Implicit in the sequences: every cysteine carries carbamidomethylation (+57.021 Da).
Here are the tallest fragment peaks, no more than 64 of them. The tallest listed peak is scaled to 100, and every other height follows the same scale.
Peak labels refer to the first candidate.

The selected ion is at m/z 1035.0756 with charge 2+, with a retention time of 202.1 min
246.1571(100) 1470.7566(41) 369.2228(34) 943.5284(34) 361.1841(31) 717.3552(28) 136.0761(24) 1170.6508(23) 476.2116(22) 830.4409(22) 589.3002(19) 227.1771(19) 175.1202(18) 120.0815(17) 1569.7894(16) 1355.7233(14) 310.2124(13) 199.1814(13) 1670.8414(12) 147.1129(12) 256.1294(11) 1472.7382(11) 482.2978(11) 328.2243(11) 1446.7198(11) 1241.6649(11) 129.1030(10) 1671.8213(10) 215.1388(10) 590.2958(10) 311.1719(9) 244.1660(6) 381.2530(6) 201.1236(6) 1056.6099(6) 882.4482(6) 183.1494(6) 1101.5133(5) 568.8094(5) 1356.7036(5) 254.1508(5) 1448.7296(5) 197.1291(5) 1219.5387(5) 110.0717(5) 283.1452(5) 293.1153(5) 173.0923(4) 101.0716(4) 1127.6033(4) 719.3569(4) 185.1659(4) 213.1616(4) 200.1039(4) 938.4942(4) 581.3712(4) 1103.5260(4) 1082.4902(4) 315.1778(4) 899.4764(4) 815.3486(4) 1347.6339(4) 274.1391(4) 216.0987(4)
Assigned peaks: 175.1202 y1 | 246.1571 y2 | 361.1841 y3 | 476.2116 y4 | 589.3002 y5 | 717.3552 y6 | 830.4409 y7 | 943.5284 y8 | 1056.6099 y9 | 1170.6508 y10 | 1355.7233 y12 | 1470.7566 y13 | 227.1771 b2 | 328.2243 b3 | 899.4764 b9 | 310.2124 b3-H2O | 381.2530 b4-H2O | 482.2978 b5-H2O | 581.3712 b6-H2O | 882.4482 b9-NH3 | 199.1814 a2 | 173.0923 int. TA | 197.1291 int. LT-H2O | 201.1236 int. TV | 215.1388 int. LT | 256.1294 int. TAT-H2O | 274.1391 int. TAT | 101.0716 imm Q
Top hit: ILTATVDNANILLQIDN(deam)AR (almost certain, 99%)
Error: +9.8 ppm
Intensity explained: 63%
Bond coverage: 14 of 18
Species: Homo sapiens
Neutral mass: 2068.137 Da
Order taken from the database: A4-V6, N8-A9

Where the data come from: The sample originates from Homo sapiens. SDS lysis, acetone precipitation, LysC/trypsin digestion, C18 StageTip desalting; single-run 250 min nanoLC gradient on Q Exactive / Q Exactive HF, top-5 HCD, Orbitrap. Experimental condition: material: cell line; clinical group: cervical cancer; strain: ME180C13. The digesting enzyme was trypsin. Fragmentation was done with HCD.